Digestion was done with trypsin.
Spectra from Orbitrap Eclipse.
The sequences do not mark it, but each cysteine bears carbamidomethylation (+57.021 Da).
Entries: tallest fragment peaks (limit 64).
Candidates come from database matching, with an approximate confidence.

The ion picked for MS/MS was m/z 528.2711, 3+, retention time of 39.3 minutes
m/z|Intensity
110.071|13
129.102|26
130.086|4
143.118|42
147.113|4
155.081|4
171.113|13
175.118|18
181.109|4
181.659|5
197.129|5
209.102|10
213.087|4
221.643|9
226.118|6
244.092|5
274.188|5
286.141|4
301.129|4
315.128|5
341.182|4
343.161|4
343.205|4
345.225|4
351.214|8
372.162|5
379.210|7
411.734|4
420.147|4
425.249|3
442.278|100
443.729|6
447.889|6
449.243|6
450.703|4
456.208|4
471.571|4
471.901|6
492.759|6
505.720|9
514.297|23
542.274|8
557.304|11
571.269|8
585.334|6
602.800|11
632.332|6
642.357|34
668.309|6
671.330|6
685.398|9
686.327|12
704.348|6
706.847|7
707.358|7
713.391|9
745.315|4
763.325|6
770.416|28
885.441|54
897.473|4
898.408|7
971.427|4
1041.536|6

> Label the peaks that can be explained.
110.071 -> imm H, 143.118 -> a2, 171.113 -> b2, 175.118 -> y1, 181.109 -> AH-CO internal, 209.102 -> AH internal, 213.087 -> PD internal, 221.643 -> y4(2+), 274.188 -> y2, 301.129 -> HY internal, 341.182 -> PDK internal, 343.205 -> y6(2+), 345.225 -> y3, 351.214 -> a4, 379.210 -> b4, 425.249 -> y4-NH3, 442.278 -> y4, 447.889 -> y12(3+), 449.243 -> y8(2+), 456.208 -> PDKD internal, 471.571 -> y13(3+), 471.901 -> y13(3+) 13C, 492.759 -> y9(2+), 542.274 -> b5, 557.304 -> y5, 571.269 -> b11(2+), 602.800 -> y11(2+), 668.309 -> b7-H2O, 671.330 -> y12(2+), 685.398 -> y6, 686.327 -> b7, 706.847 -> y13(2+), 897.473 -> y8, 898.408 -> b9, 1041.536 -> y10

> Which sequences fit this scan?
  GLAHYGSPDKDPAVR (0.99)